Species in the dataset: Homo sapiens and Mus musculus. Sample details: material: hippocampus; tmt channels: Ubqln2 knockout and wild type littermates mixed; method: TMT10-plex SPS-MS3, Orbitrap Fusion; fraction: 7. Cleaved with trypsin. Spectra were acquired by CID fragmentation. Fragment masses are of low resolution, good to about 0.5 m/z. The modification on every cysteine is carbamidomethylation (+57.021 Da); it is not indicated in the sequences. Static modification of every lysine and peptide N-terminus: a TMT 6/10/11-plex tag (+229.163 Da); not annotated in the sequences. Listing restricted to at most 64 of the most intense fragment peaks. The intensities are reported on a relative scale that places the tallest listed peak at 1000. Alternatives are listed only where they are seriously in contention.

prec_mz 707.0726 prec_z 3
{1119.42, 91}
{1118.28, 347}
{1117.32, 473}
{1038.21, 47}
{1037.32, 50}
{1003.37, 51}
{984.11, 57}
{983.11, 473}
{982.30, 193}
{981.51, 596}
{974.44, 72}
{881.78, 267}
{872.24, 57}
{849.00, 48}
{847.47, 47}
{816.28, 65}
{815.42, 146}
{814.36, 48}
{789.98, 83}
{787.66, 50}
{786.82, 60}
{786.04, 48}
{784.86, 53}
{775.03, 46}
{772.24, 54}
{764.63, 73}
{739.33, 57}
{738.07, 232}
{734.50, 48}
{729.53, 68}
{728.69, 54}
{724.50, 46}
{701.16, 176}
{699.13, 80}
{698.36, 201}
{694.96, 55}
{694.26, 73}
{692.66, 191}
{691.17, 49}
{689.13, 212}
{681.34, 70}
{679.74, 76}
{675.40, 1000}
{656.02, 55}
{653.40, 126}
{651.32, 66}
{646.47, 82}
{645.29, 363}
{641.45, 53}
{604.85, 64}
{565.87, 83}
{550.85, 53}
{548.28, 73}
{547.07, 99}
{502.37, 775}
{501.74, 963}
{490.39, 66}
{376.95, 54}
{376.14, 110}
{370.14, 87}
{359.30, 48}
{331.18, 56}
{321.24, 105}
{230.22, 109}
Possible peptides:
* EMGPVASTDKPTAK, 0.95
Theoretical neutral mass: 2118.1963 Da
Precursor mass error: -0.2 ppm
Intensity explained: 35%
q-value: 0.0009
Taxon: Mus musculus
Measured neutral mass: 2118.196 Da
Residues whose order the peaks leave open: E1-M2, P4-V5, S7-T8, P11-A13
Interpreted peaks: 376.14 y1, 501.74 b8²⁺, 547.07 b3, 645.29 y4, 646.47 y4 13C, 653.40 y8²⁺, 689.13 y9²⁺, 701.16 prec-H2O³⁺, 738.07 b10²⁺ or y10²⁺, 814.36 b6, 815.42 y12²⁺, 1117.32 b9, 1118.28 b9 13C